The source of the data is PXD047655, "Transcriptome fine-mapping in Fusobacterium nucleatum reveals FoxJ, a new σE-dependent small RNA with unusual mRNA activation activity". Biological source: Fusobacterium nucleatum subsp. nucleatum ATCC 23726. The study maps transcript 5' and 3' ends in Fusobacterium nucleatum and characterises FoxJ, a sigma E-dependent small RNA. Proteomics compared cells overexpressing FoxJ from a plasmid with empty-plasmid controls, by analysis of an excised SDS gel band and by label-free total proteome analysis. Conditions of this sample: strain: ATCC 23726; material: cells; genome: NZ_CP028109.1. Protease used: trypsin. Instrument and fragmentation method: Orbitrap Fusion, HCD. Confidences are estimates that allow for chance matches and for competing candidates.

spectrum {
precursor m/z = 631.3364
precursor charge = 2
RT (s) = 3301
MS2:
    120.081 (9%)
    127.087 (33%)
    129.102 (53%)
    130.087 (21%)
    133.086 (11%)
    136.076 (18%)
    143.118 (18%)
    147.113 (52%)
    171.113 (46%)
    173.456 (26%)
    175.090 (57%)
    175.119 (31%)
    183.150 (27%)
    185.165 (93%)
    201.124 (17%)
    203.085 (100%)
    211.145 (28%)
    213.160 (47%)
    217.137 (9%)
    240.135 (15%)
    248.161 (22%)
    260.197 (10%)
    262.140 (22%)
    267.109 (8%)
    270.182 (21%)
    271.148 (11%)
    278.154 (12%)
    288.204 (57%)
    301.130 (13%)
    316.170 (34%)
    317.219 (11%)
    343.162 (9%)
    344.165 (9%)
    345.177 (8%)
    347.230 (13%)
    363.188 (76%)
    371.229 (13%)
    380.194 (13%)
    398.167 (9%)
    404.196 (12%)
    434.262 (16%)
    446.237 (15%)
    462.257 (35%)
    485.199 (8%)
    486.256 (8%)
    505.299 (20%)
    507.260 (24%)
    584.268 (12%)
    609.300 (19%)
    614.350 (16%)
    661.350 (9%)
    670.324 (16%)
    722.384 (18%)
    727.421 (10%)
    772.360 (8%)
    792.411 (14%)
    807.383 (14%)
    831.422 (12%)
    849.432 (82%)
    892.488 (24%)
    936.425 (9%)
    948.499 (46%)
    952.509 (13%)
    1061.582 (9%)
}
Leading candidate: VILEHYTQMK, probability 0.99
Modifications: none; Chemical formula: C57H92N14O16S; Calculated mass: 1260.6536 Da; Precursor mass error: +3.6 ppm; Intensity explained: 25%; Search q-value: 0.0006; Protein match: Aldehyde dehydrogenase (NAD) family protein (aldA, D5RD92); Residues the ladder does not order: V1-I2, T7-Q8
Peak annotations: [(185.165, "a2"), (129.102, "y1-18"), (147.113, "y1"), (213.160, "b2"), (507.260, "y4"), (130.087, "y1-17"), (136.076, "immonium Y"), (670.324, "y5"), (807.383, "y6"), (380.194, "internal LEH"), (404.196, "y6^2"), (278.154, "y2"), (936.425, "y7")]